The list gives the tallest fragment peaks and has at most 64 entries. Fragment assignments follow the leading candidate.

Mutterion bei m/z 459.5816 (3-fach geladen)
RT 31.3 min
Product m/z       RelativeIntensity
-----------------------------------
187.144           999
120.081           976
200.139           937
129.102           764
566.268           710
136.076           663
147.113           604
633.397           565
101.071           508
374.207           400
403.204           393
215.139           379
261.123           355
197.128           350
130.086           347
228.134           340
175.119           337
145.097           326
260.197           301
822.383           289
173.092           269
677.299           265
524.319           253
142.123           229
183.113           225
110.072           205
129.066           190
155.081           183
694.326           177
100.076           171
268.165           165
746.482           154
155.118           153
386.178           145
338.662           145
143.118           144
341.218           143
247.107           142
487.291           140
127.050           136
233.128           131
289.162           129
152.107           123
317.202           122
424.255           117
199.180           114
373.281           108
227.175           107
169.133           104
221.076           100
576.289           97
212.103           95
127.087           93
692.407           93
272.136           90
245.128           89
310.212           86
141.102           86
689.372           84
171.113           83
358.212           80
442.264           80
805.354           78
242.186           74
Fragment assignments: 175.119: y1 | 289.162: y2 | 403.204: y3 | 566.268: y4 | 694.326: y5 | 822.383: y7 | 228.134: b2 | 341.218: b3 | 442.264: b4 | 272.136: y2-NH3 | 386.178: y3-NH3 | 677.299: y5-NH3 | 805.354: y7-NH3 | 424.255: b4-H2O | 200.139: a2 | 101.071: imm. Q | 136.076: imm. Y
Likeliest peptide: NLLTLGAQYNNR - 99%
Mods: none | Chemical formula: C59H97N19O19 | Calculated monoisotopic mass: 1375.7208 Da | Matched intensity: 33% | Backbone bonds with an ion: 9 of 11 | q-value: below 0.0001 | Order taken from the database: N1-L2, G6-A7

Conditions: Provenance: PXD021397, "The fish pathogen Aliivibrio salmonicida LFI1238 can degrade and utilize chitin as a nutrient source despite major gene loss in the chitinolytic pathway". Source organism: Aliivibrio salmonicida LFI1238. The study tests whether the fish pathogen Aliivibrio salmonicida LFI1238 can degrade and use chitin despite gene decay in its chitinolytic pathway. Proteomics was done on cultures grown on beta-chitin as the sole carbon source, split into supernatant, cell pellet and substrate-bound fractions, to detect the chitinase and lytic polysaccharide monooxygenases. Digestion was done with trypsin. These are HCD spectra acquired on Q Exactive.